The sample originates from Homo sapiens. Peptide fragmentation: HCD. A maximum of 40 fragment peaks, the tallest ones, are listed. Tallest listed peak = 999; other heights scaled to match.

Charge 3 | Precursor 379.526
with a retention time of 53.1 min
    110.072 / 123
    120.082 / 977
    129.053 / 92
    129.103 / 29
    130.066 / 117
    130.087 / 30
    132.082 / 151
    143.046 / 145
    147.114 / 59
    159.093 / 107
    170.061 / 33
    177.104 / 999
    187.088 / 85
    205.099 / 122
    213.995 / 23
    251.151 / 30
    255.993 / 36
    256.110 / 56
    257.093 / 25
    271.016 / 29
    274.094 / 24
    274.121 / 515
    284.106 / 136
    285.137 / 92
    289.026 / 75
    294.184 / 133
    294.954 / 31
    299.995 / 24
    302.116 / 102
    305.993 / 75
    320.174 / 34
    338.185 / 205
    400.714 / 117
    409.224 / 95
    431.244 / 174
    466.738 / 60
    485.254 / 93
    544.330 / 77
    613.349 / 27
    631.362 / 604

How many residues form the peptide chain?
Peptide length = 9 residues.

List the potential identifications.
1) GFDWSLHFK [secure]

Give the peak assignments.
110.072 (immonium H), 120.082 (immonium F), 129.103 (y1-H2O), 130.087 (y1-NH3), 147.114 (y1), 159.093 (immonium W), 177.104 (a2), 187.088 (b2-H2O), 205.099 (b2), 251.151 (int(LH)), 256.110 (int(WS-H2O)), 274.121 (int(WS)), 285.137 (int(HF)), 294.184 (y2), 302.116 (b3-H2O), 320.174 (int(SLH-H2O)), 338.185 (int(SLH)), 400.714 (y6-NH3 2+), 409.224 (y6 2+), 431.244 (y3), 466.738 (y7 2+), 485.254 (int(SLHF)), 544.330 (y4), 613.349 (y5-H2O), 631.362 (y5)